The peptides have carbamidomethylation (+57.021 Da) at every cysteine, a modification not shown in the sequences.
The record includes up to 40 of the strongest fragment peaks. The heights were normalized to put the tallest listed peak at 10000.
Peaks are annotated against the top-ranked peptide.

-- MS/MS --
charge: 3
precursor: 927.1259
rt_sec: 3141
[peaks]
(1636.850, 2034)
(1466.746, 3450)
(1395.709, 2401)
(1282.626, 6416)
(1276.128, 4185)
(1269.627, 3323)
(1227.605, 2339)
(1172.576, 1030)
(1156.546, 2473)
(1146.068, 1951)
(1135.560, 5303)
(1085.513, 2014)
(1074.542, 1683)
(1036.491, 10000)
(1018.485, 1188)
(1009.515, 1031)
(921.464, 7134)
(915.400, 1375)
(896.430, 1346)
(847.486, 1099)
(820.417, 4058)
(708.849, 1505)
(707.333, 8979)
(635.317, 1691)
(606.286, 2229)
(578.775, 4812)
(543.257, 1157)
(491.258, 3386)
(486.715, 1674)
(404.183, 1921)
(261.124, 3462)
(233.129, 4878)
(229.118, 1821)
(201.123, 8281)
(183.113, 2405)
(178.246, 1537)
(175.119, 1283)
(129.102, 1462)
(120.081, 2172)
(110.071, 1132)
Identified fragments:
m/z 110.071: Imm-H
m/z 120.081: Imm-F
m/z 175.119: y1+
m/z 201.123: a2+
m/z 229.118: b2+
m/z 233.129: internal-PY-CO
m/z 261.124: internal-PY
m/z 404.183: internal-PYE[+14.0157]
m/z 491.258: y4+
m/z 606.286: y5+
m/z 707.333: y6+
m/z 820.417: y7+
m/z 921.464: y8+
m/z 1018.485: y9-H2O+
m/z 1036.491: y9+
m/z 1074.542: y20++
m/z 1135.560: y10+
m/z 1146.068: y21++
m/z 1227.605: y22++
m/z 1276.128: y23++
m/z 1282.626: y11+
m/z 1395.709: y12+
m/z 1466.746: y13+
m/z 1636.850: y15+
Potential peptides:
* EVPYE[+14.0157]GYGPHGIAIFVDTLTDNTTR: 0.90
Molecular formula: C125H187N31O41 | Mass error: +2.1 ppm | Backbone bonds with an ion: 16 of 24 | Precursor neutral mass: 2778.356 Da

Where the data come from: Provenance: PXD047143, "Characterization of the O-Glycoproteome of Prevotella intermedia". Sample source (organism): Prevotella intermedia ATCC 25611 = DSM 20706. Sample conditions: strain: ATCC 25611. The digest was prepared with trypsin. Instrument: Orbitrap Fusion Lumos; fragmentation: HCD.